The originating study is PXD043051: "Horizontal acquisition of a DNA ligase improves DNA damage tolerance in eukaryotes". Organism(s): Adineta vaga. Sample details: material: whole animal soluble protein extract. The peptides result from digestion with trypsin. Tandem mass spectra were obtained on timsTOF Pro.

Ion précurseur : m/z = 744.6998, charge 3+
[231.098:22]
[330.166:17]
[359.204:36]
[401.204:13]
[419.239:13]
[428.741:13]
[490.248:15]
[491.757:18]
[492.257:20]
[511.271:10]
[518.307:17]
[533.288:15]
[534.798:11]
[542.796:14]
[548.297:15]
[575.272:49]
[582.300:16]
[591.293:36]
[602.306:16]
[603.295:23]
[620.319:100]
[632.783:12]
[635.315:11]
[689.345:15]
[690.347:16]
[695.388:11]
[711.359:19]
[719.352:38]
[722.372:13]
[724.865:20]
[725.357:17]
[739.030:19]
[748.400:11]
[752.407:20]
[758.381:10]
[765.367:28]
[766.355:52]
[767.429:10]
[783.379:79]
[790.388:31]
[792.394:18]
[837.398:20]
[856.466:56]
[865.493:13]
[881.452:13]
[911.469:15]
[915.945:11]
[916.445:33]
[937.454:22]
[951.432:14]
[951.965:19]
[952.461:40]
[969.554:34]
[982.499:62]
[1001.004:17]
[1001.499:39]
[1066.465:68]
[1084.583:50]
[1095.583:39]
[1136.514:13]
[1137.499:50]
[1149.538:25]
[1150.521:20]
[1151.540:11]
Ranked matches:
- TEVAPHLYAIADN[Ammonia-loss]AYSNMLR - 65%
- other - 35%
Matched peaks:
y3 +MLR 419.24
y4 +N 533.29
y5 +S 620.32
y6 +Y 783.38
y8 +N[Ammonia-loss]A 951.43
y9 +D 1066.47
y10 +A 1137.50
y16^2+ 916.45
y17^2+ +A 951.97
y18^2+ +V 1001.50
b2 +TE 231.10
b3 +V 330.17
b4 +A 401.20
b6 +PH 635.32
b7 +L 748.40
b8 +Y 911.47
b9 +A 982.50
b9^2+ 491.76
b10 +I 1095.58
b10^2+ 548.30
b14^2+ 725.36
y5-H2O 602.31
y5-NH3 603.30
y6-H2O 765.37
y6-NH3 766.36
y7-NH3 837.40
y14-H2O^2+ 790.39
prec-NH3^3+ 739.03
internal-PHLY 511.27
internal-PHLYA 582.30
internal-PHLYAI 695.39
b9^2+ 13C 492.26
y17^2+ 13C 952.46